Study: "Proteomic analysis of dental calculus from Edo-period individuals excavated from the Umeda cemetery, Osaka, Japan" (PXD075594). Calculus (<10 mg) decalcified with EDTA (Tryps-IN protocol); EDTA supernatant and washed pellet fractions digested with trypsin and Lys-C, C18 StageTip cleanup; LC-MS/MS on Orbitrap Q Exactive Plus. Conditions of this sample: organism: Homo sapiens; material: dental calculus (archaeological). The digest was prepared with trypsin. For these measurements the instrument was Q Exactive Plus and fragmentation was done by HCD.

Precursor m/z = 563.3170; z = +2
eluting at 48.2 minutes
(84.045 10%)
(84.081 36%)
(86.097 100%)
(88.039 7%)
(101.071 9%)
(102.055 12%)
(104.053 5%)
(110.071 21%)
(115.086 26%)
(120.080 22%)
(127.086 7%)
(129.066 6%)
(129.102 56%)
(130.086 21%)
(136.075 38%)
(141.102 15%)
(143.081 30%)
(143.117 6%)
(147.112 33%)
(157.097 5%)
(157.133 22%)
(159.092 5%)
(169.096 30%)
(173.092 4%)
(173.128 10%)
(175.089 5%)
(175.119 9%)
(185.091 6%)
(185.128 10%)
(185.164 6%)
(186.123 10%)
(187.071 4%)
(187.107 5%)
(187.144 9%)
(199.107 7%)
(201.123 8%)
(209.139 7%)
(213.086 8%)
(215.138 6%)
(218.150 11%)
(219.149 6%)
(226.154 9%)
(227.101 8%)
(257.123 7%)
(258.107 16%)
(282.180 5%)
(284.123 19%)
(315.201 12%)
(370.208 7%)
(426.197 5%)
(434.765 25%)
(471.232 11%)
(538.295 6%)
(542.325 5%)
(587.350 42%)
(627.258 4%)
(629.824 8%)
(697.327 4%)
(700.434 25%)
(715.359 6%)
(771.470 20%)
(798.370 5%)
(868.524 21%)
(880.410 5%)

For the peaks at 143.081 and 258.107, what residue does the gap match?
Difference 115.026, in line with aspartate (D) (residue mass 115.027).

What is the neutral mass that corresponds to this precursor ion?
Using (m/z − 1.00728) × 2, the mass is 1124.619 Da.

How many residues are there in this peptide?
The peptide is 12 residues long.

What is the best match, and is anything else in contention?
AADPAIGAQIAK
Posterior probability: 99%
Competing matches: n/a

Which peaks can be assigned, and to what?
immonium L/I = 86.097; y1-H2O = 129.102; y6 = 587.350; immonium K-NH3 = 84.081; y1 = 147.112; b2 = 143.081; int. PA = 169.096; a2 = 115.086; y7 = 700.434; y9 2+ = 434.765; int. AI-CO = 157.133; y1-NH3 = 130.086; y9 = 868.524; y8 = 771.470; int. ADP = 284.123; b3 = 258.107; int. PA-CO = 141.102; y2 = 218.150; int. AI = 185.128; immonium Q-NH3 = 84.045; immonium Q = 101.071; y2-NH3 = 201.123; int. DP = 213.086; int. GAQ = 257.123; immonium D = 88.039; int. IGAQ = 370.208; int. DP-CO = 185.091; int. PAIGAQ = 538.295; int. GA = 129.066; int. PAI = 282.180; b5 = 426.197; int. AD = 187.071